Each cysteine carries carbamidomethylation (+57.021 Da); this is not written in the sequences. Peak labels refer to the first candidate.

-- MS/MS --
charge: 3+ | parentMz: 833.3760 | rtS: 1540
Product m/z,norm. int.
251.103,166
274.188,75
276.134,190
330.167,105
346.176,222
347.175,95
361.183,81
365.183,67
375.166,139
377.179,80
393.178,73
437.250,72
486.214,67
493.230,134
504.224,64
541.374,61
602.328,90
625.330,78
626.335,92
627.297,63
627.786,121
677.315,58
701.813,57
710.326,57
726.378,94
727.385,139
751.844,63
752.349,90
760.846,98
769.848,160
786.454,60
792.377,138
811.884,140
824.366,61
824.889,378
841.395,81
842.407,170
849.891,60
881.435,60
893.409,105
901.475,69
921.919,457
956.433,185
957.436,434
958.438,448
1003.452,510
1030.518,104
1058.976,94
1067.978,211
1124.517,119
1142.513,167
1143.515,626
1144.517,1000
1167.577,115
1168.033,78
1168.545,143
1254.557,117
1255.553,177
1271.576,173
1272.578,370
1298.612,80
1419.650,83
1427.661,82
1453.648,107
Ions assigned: 251.103 -> b2, 330.167 -> SLE internal, 346.176 -> b3-H2O, 361.183 -> y3, 493.230 -> b4, 602.328 -> y5, 786.454 -> y7, 792.377 -> y14(2+), 849.891 -> y15(2+), 893.409 -> y16(2+), 901.475 -> y8, 921.919 -> y17(2+), 1003.452 -> y18(2+), 1030.518 -> y9, 1058.976 -> y19-H2O(2+), 1067.978 -> y19(2+), 1124.517 -> y20(2+), 1167.577 -> y10, 1168.033 -> y21(2+), 1168.545 -> y21(2+) 13C, 1298.612 -> y11, 1427.661 -> y12
Candidates, best first: {"YSLEYGSDGVEMHEDAILQGER": "confident, 99%"}
PTMs: none; Formula: C106H160N28O40S; Theoretical neutral mass: 2497.1067 Da; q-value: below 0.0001; From protein: Adenine phosphoribosyltransferase (apt, Q1D1H1); Position in protein: 106-127; Organism: Myxococcus xanthus
Probably mixed in: GSTFQWDDTSTYVR [z=2] - 274.188 -> y2, 393.178 -> b4, 437.250 -> y3, 625.330 -> y5, 726.378 -> y6, 956.433 -> y8, 1142.513 -> y9

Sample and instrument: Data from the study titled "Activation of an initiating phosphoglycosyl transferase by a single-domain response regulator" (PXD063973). organism=Myxococcus xanthus DK 1622. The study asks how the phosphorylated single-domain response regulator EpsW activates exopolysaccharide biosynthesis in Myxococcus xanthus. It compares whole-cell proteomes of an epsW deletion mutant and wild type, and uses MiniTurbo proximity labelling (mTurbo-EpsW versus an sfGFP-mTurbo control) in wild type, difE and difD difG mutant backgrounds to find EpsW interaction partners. Digestion protease: trypsin. Spectra from Orbitrap Exploris 480, fragmentation method HCD.